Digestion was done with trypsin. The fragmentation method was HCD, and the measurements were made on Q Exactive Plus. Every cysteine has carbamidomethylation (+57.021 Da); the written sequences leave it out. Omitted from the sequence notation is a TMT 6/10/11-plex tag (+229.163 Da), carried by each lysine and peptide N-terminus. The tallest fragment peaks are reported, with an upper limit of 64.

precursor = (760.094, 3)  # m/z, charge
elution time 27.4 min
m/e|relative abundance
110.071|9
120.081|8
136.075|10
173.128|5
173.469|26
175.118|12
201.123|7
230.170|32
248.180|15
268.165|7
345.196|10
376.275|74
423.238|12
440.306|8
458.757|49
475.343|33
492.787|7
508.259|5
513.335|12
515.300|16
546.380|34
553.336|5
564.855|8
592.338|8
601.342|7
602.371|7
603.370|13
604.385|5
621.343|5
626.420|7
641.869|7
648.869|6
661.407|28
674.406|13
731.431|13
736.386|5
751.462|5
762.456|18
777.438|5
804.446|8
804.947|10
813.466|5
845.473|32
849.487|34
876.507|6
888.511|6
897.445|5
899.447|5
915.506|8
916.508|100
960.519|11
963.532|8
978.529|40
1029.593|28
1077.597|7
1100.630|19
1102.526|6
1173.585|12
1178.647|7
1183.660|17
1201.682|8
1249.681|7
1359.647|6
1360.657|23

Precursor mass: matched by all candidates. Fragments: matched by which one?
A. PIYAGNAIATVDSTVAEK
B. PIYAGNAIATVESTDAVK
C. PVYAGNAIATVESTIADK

(B)

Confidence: high, 99%
Matched peaks: immonium Y at 136.075; internal TV-CO at 173.128; internal TV at 201.123; tag ion at 230.170; y1 at 376.275; b2 at 440.306; y2 at 475.343; y3 at 546.380; b3 at 603.370; y4 at 661.407; b4 at 674.406; b5 at 731.431; y5 at 762.456; b6 at 845.473; y6 at 849.487; a7 at 888.511; b7 at 916.508; y7-H2O at 960.519; y7 at 978.529; b8 at 1029.593; y8 at 1077.597; b9 at 1100.630; y9 at 1178.647; b10-H2O at 1183.660; b10 at 1201.682; y10 at 1249.681